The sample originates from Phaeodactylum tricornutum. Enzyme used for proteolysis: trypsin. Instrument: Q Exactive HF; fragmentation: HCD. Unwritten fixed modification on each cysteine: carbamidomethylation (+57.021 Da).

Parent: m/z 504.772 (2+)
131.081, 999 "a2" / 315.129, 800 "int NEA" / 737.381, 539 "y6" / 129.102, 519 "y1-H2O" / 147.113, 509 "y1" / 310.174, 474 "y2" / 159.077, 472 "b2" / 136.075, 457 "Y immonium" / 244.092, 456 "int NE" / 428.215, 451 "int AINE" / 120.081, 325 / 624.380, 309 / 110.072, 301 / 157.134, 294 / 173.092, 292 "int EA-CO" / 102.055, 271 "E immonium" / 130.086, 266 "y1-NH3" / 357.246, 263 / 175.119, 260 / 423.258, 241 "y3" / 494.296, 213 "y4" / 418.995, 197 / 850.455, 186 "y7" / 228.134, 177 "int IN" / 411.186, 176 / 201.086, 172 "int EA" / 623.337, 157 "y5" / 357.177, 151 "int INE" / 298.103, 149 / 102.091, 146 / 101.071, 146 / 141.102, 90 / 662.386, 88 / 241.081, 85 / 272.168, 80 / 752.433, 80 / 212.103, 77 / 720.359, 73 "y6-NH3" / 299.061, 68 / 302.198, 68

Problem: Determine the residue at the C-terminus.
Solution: Lysine, i.e. K.

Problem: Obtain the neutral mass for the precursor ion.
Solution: Taking the proton mass 1.00728 off the m/z and then multiplying by 2 gives 1007.529 Da.

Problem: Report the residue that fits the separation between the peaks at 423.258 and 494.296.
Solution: The separation is 71.038, consistent with alanine (A) at residue mass 71.037.

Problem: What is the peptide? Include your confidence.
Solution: SAINEALYK [near certain]

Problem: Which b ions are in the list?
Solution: b2.

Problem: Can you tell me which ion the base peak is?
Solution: The peak at m/z 131.081 is the ion a2, which here means the first 2 residues (SA), charge 1+, minus CO.

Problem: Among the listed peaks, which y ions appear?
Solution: y1, y2, y3, y4, y5, y6 and y7.

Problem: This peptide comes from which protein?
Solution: Plastid lipid-associated protein/fibrillin conserved domain-containing protein (PTTT1_LOCUS11711, A0A8J9S553), residues 112 to 120.